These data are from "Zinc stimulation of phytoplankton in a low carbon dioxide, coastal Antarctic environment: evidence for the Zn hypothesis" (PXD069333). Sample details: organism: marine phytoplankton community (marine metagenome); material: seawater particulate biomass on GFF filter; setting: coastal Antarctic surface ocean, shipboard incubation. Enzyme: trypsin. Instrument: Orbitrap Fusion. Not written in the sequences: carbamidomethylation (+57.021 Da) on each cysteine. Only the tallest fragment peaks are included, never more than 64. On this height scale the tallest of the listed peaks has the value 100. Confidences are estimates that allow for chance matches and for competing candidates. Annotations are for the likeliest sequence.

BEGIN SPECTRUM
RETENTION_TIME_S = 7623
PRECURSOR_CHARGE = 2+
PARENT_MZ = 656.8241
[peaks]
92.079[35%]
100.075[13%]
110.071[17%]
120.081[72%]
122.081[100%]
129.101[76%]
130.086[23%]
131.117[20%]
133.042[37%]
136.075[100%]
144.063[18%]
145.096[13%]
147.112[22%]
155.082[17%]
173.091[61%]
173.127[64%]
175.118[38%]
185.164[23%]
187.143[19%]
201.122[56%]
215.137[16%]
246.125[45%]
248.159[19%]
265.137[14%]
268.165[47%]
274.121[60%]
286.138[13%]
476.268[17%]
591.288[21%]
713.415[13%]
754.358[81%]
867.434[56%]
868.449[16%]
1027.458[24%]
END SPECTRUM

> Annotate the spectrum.
129.101 -> y1-H2O; 130.086 -> y1-NH3; 133.042 -> immonium C(cam); 136.075 -> immonium Y; 145.096 -> a2; 147.112 -> y1; 155.082 -> b2-H2O; 173.091 -> b2; 248.159 -> y2; 268.165 -> b3-H2O; 476.268 -> y4; 591.288 -> y5; 754.358 -> y6; 867.434 -> y7; 1027.458 -> y8

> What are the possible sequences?
ATLCIYDDLTK (prob. 99%)

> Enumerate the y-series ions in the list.
y1, y2, y4, y5, y6, y7 and y8.